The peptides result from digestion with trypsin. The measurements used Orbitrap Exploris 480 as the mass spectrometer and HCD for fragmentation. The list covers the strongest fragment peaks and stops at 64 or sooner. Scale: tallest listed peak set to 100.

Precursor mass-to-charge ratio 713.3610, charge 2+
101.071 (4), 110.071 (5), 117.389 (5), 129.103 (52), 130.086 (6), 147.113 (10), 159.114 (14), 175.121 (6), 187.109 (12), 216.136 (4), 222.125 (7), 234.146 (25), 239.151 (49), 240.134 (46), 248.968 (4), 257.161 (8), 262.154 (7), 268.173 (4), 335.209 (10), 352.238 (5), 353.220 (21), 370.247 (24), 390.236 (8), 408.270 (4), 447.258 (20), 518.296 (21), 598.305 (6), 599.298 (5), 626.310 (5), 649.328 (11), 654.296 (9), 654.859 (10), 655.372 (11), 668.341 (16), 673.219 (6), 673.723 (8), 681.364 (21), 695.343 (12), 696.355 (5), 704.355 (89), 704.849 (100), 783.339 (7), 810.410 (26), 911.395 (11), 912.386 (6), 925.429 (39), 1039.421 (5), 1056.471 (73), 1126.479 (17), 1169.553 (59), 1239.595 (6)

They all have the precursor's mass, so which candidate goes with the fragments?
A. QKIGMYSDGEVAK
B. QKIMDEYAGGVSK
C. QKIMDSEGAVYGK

B.

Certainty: 0.99
Annotation: precursor-NH3 2+ 704.849 | precursor-H2O 2+ 704.355 | y10 1056.471 | y11 1169.553 | y1-H2O 129.103 | b2-H2O 239.151 | b2-NH3 240.134 | y9 925.429 | y8 810.410 | y2 234.146 | b3 370.247 | y7 681.364 | y6 518.296 | b3-NH3 353.220 | y5 447.258 | int. VS-CO 159.114 | int. VS 187.109 | y12 2+ 649.328 | y1 147.113 | b2 257.161 | y4 390.236 | b5-H2O 598.305 | y1-NH3 130.086 | b3-H2O 352.238 | a1 101.071 | y2-H2O 216.136